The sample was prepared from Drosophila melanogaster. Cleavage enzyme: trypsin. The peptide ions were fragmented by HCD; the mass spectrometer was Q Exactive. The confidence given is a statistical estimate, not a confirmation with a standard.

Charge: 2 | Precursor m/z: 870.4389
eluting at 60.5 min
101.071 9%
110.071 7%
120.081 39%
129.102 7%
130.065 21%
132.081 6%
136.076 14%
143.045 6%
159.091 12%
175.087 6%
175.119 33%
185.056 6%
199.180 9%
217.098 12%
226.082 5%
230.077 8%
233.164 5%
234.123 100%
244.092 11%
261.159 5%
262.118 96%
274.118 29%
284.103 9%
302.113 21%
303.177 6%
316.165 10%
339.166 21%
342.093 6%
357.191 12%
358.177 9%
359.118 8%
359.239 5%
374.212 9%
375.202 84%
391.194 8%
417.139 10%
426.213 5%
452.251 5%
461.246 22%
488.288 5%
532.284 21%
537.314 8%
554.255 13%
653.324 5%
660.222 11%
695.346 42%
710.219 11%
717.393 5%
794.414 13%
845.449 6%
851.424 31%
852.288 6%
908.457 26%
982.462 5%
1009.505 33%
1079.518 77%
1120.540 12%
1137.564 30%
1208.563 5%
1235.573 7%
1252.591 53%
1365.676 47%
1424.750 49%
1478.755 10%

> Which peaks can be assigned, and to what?
y1 175.119
y2 303.177
y3 374.212
y4 461.246
y5 532.284
y6 695.346
y7 794.414
y8 908.457
y9 1009.505
y10 1137.564
y11 1252.591
y12 1365.676
y13 1478.755
b2 262.118
b3 375.202
b4 488.288
y10-NH3 1120.540
y11-NH3 1235.573
b3-H2O 357.191
b3-NH3 358.177
a2 234.123
int. FI-CO 233.164
int. DQ 244.092
int. FI 261.159
imm(Q) 101.071
imm(F) 120.081
imm(Y) 136.076

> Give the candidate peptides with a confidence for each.
NFILDQTNVYASAQR
Assignment confidence: confident, 99%

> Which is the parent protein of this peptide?
Uncharacterized protein, isoform C (Dmel\CG30122, E1JGL8), residues 787 to 801 (other genes whose proteins hold it: 4).

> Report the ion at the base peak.
The annotation at m/z 234.123 is a2, which stands for the first 2 residues (NF), charge 1+, minus CO.